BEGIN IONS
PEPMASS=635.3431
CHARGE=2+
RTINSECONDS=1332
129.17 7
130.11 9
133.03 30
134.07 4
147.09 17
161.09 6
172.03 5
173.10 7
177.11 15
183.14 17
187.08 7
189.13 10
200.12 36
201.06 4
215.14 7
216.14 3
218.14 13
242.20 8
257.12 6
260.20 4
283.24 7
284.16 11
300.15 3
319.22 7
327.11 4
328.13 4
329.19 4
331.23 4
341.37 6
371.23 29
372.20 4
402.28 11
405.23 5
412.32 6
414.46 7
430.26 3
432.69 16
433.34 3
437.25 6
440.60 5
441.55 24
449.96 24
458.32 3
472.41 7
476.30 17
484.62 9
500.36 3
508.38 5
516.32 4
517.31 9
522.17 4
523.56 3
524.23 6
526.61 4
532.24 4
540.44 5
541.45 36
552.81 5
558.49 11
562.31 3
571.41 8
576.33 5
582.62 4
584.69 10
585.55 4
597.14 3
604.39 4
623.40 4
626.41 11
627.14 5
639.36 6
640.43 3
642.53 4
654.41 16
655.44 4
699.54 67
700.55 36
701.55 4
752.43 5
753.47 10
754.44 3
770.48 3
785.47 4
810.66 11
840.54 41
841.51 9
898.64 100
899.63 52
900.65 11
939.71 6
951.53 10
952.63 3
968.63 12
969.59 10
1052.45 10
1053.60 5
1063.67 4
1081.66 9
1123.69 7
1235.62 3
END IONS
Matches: {"TSLQSVHDALAK": "99%"}
Molecular formula: C54H92N16O19
Calculated mass: 1268.6725 Da
Matched intensity: 32%
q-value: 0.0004
Organism: Ruminiclostridium cellulolyticum
Ion assignments:
- y1 +K, 147.09
- y2 +A, 218.14
- y3 +L, 331.23
- y4 +A, 402.28
- y6 +HD, 654.41
- y7 +V, 753.47
- y8 +S, 840.54
- y9 +Q, 968.63
- y10 +L, 1081.66
- y10(2+), 541.45
- b2 +TS, 189.13
- b4 +LQ, 430.26
- b10, 1052.45
- b11 +A, 1123.69
- y1-18, 129.17
- y1-17, 130.11
- y2-18, 200.12
- y9-17, 951.53
- y10-18, 1063.67
- b3-18, 284.16
- b4-18, 412.32
- a2, 161.09
- b5 or y5, 517.31
- p-18(2+), 626.41
- y6 13C, 655.44
- y7 13C, 754.44
- y8 13C, 841.51
- y9-17 13C, 952.63
- y9 13C, 969.59
- b10 13C, 1053.60

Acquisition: Sample details: organism: Ruminiclostridium cellulolyticum + Desulfovibrio vulgaris + Methanospirillum hungatei + Methanosaeta concilii; strain: H10 + Hildenborough + JF-1 + GP6; material: cells (quad-culture cell pellet); medium: modified VM medium with 10 g/L cellulose. Proteins were cut into peptides with trypsin. The mass spectrometer used was LTQ Orbitrap Elite, with HCD as the fragmentation method. Low-resolution MS/MS; allow 0.5 m/z on fragment masses.